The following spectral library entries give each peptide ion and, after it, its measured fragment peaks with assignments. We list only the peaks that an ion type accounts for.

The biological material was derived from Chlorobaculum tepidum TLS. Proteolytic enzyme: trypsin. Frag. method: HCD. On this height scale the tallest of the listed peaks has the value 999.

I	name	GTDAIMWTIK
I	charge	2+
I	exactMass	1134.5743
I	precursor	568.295
No.  Ion m/z  Height  label
1  977.511  309  y8
2  862.484  272  y7
3  791.445  711  y6
4  678.361  999  y5
5  661.334  140  y5-NH3
6  660.348  97  y5-H2O
7  547.324  259  y4
8  532.257  61  IMWT internal
9  431.198  54  DAIM internal
10  419.174  110  MWT internal
11  401.165  112  MWT-H2O internal
12  361.245  160  y3
13  345.142  176  b4
14  327.130  67  b4-H2O
15  317.145  98  a4
16  300.155  101  DAI internal
17  274.103  237  b3
18  260.197  109  y2
19  256.093  268  b3-H2O
Estimated confidence: high, 99%

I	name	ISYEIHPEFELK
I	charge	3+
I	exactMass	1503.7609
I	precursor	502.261
No.  Ion m/z  Height  label
1  1141.586  109  y9
2  1012.549  175  y8
3  899.462  328  y7
4  881.452  214  y7-H2O
5  762.403  999  y6
6  696.847  107  y11++ M+1
7  696.346  91  y11++
8  665.348  78  y5
9  652.828  99  y10++
10  616.299  95  PEFEL internal
11  571.299  68  y9++
12  562.294  77  y9-H2O++
13  536.307  100  y4
14  493.227  53  b4
15  475.216  46  b4-H2O
16  450.234  180  y7++
17  380.191  74  EIH internal
18  380.145  307  SYE internal
19  374.171  94  PEF internal
20  371.228  75  y3-H2O
21  293.112  155  YE internal
22  265.118  98  YE-CO internal
23  260.196  287  y2
24  251.150  137  IH internal
25  251.102  333  SY internal
26  235.119  42  HP internal
27  227.102  92  PE internal
28  223.155  91  IH-CO internal
29  223.107  490  SY-CO internal
30  201.123  162  b2
Estimated confidence: high, 99%

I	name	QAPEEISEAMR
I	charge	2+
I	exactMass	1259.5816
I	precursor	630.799
No.  Ion m/z  Height  label
1  1132.528  38  y10
2  1061.492  999  y9
3  964.439  256  y8
4  946.425  39  y8-H2O
5  835.397  367  y7
6  738.331  34  b7-NH3
7  706.355  256  y6
8  621.791  114  precursor-H2O++
9  593.271  377  y5
10  531.250  204  y9++
11  522.244  74  y9-H2O++
12  506.241  36  y4
13  469.229  34  PEEI internal
14  377.196  99  y3
15  360.171  50  y3-NH3
16  356.145  311  PEE internal
17  306.160  35  y2
18  280.128  44  b3-NH3
19  227.102  209  PE internal
20  200.102  98  b2
21  199.107  163  PE-CO internal
22  182.092  173  b2-H2O
Estimated confidence: high, 99%

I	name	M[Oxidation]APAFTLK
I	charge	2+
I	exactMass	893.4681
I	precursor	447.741
No.  Ion m/z  Height  label
1  676.403  529  y6
2  579.350  114  y5
3  571.284  72  b6-CH4SO
4  508.313  131  y4
5  417.215  107  PAFT internal
6  415.743  124  precursor-CH4SO++
7  361.245  162  y3
8  338.705  135  y6++
9  316.166  162  PAF internal
10  260.197  99  y2
11  242.186  45  y2-H2O
12  219.113  101  AF internal
13  219.080  186  b2
14  215.139  69  TL internal
15  191.118  109  AF-CO internal
16  191.085  999  a2
Estimated confidence: high, 99%